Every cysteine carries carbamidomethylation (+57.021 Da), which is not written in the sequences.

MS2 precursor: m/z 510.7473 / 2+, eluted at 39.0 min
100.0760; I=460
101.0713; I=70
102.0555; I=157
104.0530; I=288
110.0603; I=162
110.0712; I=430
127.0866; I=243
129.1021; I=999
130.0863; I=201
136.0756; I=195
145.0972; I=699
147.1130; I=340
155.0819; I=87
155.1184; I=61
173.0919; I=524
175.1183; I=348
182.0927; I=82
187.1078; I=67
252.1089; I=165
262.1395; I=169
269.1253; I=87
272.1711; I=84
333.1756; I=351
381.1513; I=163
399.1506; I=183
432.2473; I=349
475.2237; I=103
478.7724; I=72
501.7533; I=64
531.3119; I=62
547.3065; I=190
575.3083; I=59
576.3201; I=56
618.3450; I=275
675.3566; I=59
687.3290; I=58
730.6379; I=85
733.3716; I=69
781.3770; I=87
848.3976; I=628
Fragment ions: y1-H2O (129.1021); y1-NH3 (130.0863); a2 (145.0972); y1 (147.1130); b2-H2O (155.0819); b2 (173.0919); internal-SV (187.1078); y2 (262.1395); y3 (333.1756); y4 (432.2473); y9(2+) (475.2237); y5 (531.3119); y6 (618.3450); y7 (733.3716); y8 (848.3976)
Likeliest peptide: ATN(deam)DSVVADK
Match probability: 0.99
Chemical formula: C41H69N11O19; Monoisotopic mass: 1019.4771 Da; Error: +2.9 ppm; Protein: Proteasome subunit beta type-10 (PSMB10, P40306); Observed mass: 1019.480 Da; Order not fixed by the main ion series: none

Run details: Taxonomy: Homo sapiens. Conditions of this sample: strain: primary erythroid progenitor (CFU-E) cells; material: whole cell lysate; clinical group: healthy donor; treatment: unstimulated, growth factor deprived; method: label-free LC-MS/MS, Q Exactive. Protease: trypsin. Which fragmentation method? HCD.